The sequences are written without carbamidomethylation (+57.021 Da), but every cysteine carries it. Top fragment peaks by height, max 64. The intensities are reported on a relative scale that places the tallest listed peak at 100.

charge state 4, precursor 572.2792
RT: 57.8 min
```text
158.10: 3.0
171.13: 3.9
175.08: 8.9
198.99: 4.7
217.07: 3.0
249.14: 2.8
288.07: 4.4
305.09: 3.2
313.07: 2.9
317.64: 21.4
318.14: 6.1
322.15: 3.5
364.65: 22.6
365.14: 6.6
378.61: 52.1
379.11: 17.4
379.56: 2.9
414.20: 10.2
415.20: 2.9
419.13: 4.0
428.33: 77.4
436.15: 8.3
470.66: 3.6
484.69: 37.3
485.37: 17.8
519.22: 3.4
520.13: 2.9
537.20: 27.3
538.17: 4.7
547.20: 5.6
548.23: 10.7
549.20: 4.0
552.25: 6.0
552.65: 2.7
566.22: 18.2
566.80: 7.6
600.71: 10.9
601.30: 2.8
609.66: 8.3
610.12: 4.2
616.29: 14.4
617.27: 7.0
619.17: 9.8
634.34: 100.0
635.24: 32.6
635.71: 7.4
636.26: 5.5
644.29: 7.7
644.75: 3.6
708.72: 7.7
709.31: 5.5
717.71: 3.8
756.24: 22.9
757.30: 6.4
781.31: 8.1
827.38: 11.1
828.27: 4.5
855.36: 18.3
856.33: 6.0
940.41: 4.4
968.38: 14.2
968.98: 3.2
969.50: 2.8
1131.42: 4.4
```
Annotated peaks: y1 (175.08) | y2 (322.15) | y3 (436.15) | y4 (537.20) | y5 (634.34) | y5 2+ (317.64) | y6 (781.31) | b3 2+ (217.07) | b4 (548.23) | b5 (619.17) | b6 (756.24) | b6 2+ (378.61) | b7 (855.36) | b7 2+ (428.33) | b8 (968.38) | b8 2+ (484.69) | b9 (1131.42) | b9 2+ (566.22) | b10 2+ (609.66) | b12 2+ (717.71) | y1-NH3 (158.10) | y2-NH3 (305.09) | y4-H2O (519.22) | y5-H2O (616.29) | b10-H2O 2+ (600.71) | b11-H2O 2+ (644.29) | a8 (940.41) | a7 or b14 2+ (827.38) | y4 isotope (538.17) | b4 isotope (549.20) | y5 isotope (635.24) | b6 isotope (757.30) | b7 isotope (856.33)
Ranking:
  FREDAHVLYSSEAFPTNFR (confidence 0.99)
Mods: none
Theoretical neutral mass: 2285.0865 Da
Precursor error: +0.5 ppm
Bond coverage: 15 of 18
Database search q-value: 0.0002
Precursor neutral mass: 2285.088 Da
Order not fixed by the main ion series: F1-E3, S11-E12

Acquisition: The protease used was trypsin. Spectra were acquired by HCD fragmentation. Fragment masses are of low resolution, good to about 0.5 m/z.